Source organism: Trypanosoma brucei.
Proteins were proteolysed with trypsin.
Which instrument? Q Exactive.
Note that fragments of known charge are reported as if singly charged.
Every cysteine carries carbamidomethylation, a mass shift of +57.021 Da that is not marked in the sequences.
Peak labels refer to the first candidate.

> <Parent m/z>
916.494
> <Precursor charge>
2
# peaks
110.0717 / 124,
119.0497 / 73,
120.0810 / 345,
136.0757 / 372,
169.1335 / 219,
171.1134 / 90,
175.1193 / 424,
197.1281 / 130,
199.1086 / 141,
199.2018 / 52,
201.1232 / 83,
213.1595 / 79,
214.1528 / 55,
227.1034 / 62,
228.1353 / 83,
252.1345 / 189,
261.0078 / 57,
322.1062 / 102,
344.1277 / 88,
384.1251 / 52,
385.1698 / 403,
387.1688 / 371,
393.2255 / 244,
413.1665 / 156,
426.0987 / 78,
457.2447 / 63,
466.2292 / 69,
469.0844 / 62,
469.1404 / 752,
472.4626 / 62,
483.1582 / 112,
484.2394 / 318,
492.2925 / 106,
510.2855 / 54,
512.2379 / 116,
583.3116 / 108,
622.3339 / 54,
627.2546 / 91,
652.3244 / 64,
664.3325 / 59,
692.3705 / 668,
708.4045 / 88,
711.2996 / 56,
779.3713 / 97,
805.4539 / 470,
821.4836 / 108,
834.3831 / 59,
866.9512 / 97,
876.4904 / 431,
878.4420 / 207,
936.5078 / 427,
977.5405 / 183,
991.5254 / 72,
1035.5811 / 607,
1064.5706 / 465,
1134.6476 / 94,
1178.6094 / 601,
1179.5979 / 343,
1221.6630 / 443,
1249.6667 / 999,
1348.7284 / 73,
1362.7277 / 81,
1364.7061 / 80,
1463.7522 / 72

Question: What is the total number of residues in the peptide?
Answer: 17 amino acid residues.

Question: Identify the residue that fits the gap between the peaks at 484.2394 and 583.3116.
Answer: The gap equals 99.0722 and corresponds to valine (V), which has a residue mass of 99.0684.

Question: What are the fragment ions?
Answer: {"y(1)": 175.1193, "y(6)": 708.4045, "y(7)": 821.4836, "y(8)": 936.5078, "y(9)": 1035.5811, "y(10)": 1134.6476, "y(11)": 1249.6667, "y(12)": 1348.7284, "y(13)": 1463.7522, "y(16) 2+": 866.9512, "b(2)": 197.1281, "b(5)": 484.2394, "b(6)": 583.3116, "b(5)-H2O": 466.2292, "a(2)": 169.1335, "PTAD internal": 385.1698, "immonium F": 120.0810}

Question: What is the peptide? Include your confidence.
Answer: VPTADVS(+27.99)VVDLTFIATR (confidence 0.90)

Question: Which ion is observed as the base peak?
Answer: The peak at m/z 1249.6667 is assigned to y(11), which represents the last 11 residues (SVVDLTFIATR), charge 1+.